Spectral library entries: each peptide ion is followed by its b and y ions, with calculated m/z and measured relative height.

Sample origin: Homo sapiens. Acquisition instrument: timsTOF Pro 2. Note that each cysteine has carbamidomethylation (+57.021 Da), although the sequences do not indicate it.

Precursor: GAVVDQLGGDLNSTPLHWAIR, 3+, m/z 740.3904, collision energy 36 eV
mz=497.285; intensity=10000; ion=y8^2+
mz=768.900; intensity=9316; ion=y14^2+
mz=825.442; intensity=9229; ion=y15^2+
mz=892.515; intensity=7778; ion=y7
mz=359.240; intensity=7178; ion=y3
mz=545.319; intensity=6665; ion=y4
mz=683.372; intensity=6069; ion=b7
mz=1080.595; intensity=6069; ion=y9
mz=446.761; intensity=5981; ion=y7^2+
mz=740.389; intensity=5469; ion=y13^2+
mz=946.984; intensity=4956; ion=y17^2+
mz=889.471; intensity=4700; ion=y16^2+
mz=228.134; intensity=4529; ion=b3
mz=570.288; intensity=4529; ion=b6
mz=1081.571; intensity=4529; ion=y20^2+
mz=597.823; intensity=4102; ion=y10^2+
mz=682.378; intensity=3247; ion=y5
mz=711.878; intensity=3247; ion=y12^2+
mz=1194.638; intensity=3247; ion=y10
mz=327.203; intensity=3162; ion=b4
mz=341.693; intensity=2649; ion=y5^2+
mz=442.230; intensity=2563; ion=b5
mz=795.462; intensity=2563; ion=y6
mz=993.563; intensity=2478; ion=y8
mz=1479.770; intensity=2478; ion=y13
mz=996.518; intensity=2393; ion=y18^2+
mz=654.365; intensity=2222; ion=y11^2+
mz=740.394; intensity=2222; ion=b8
mz=1025.526; intensity=1965; ion=b11
mz=1537.786; intensity=1196; ion=b16
mz=797.415; intensity=1025; ion=b9
mz=1307.722; intensity=940; ion=y11
mz=1422.749; intensity=940; ion=y12
mz=1536.792; intensity=940; ion=y14

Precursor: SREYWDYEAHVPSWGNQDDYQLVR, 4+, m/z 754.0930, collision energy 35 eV
mz=387.271; intensity=10000; ion=y3
mz=678.393; intensity=7144; ion=y5
mz=908.447; intensity=5464; ion=y7
mz=1314.047; intensity=4958; ion=b21^2+
mz=722.326; intensity=4539; ion=b5
mz=932.408; intensity=4539; ion=b15^2+
mz=718.815; intensity=4285; ion=b11^2+
mz=669.281; intensity=4202; ion=b10^2+
mz=1053.459; intensity=4202; ion=b17^2+
mz=810.857; intensity=4119; ion=b13^2+
mz=989.429; intensity=3865; ion=b16^2+
mz=1620.708; intensity=3613; ion=b13
mz=1337.555; intensity=2605; ion=b10
mz=274.187; intensity=2437; ion=y2
mz=1036.506; intensity=2269; ion=y8
mz=767.341; intensity=2185; ion=b12^2+
mz=837.353; intensity=2185; ion=b6
mz=903.897; intensity=2185; ion=b14^2+
mz=1207.570; intensity=2017; ion=y10
mz=793.420; intensity=1932; ion=y6
mz=515.330; intensity=924; ion=y4
mz=1200.496; intensity=924; ion=b9
mz=1150.549; intensity=840; ion=y9
mz=1436.623; intensity=840; ion=b11

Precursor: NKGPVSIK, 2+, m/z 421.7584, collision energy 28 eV
mz=728.466; intensity=10000; ion=y7
mz=347.229; intensity=9834; ion=y3
mz=543.350; intensity=8833; ion=y5
mz=446.297; intensity=6665; ion=y4
mz=496.288; intensity=4834; ion=b5
mz=600.372; intensity=4333; ion=y6

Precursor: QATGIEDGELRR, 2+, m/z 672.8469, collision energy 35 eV
mz=358.172; intensity=10000; ion=b4
mz=444.304; intensity=8184; ion=y3
mz=630.368; intensity=6968; ion=y5
mz=715.326; intensity=4395; ion=b7
mz=471.256; intensity=3635; ion=b5
mz=600.299; intensity=3333; ion=b6
mz=745.395; intensity=1970; ion=y6
mz=987.522; intensity=1515; ion=y8

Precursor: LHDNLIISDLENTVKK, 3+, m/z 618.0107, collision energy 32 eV
mz=416.250; intensity=10000; ion=y7^2+
mz=831.493; intensity=6479; ion=y7
mz=480.220; intensity=5928; ion=b4
mz=593.304; intensity=5835; ion=b5
mz=706.388; intensity=4167; ion=b6
mz=946.520; intensity=4167; ion=y8
mz=1021.531; intensity=3796; ion=b9
mz=718.409; intensity=2500; ion=y6
mz=1146.636; intensity=2407; ion=y10
mz=1259.721; intensity=2407; ion=y11
mz=1033.552; intensity=2130; ion=y9
mz=589.367; intensity=1019; ion=y5
mz=689.354; intensity=926; ion=b12^2+

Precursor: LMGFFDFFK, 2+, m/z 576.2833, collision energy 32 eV
mz=441.250; intensity=10000; ion=y3
mz=556.277; intensity=7368; ion=y4
mz=1038.475; intensity=7368; ion=y8
mz=907.435; intensity=7192; ion=y7
mz=703.345; intensity=5615; ion=y5
mz=294.181; intensity=5352; ion=y2
mz=245.132; intensity=5264; ion=b2
mz=302.153; intensity=4736; ion=b3
mz=850.413; intensity=1228; ion=y6

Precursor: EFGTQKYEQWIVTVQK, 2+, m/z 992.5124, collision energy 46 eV
mz=687.440; intensity=10000; ion=y6
mz=563.246; intensity=7915; ion=b5
mz=1549.837; intensity=6665; ion=y12
mz=475.287; intensity=5972; ion=y4
mz=1297.585; intensity=4722; ion=b10
mz=574.356; intensity=4167; ion=y5
mz=374.240; intensity=3472; ion=y3
mz=1410.669; intensity=2778; ion=b11
mz=1293.684; intensity=1666; ion=y10

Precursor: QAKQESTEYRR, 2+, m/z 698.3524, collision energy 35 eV
mz=672.331; intensity=10000; ion=b6
mz=1221.586; intensity=8501; ion=b10
mz=1068.507; intensity=7998; ion=y8
mz=585.299; intensity=3667; ion=b5
mz=456.257; intensity=1833; ion=b4
mz=494.283; intensity=1666; ion=y3
mz=724.374; intensity=1666; ion=y5

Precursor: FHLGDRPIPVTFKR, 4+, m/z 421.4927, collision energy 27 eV
mz=285.135; intensity=10000; ion=b2
mz=650.398; intensity=7217; ion=y5
mz=412.214; intensity=6201; ion=b7^2+
mz=450.282; intensity=4683; ion=y3
mz=643.372; intensity=4050; ion=y11^2+
mz=860.535; intensity=3418; ion=y7
mz=398.219; intensity=3037; ion=b3
mz=936.505; intensity=3037; ion=b8
mz=468.756; intensity=2913; ion=b8^2+
mz=551.330; intensity=1393; ion=y4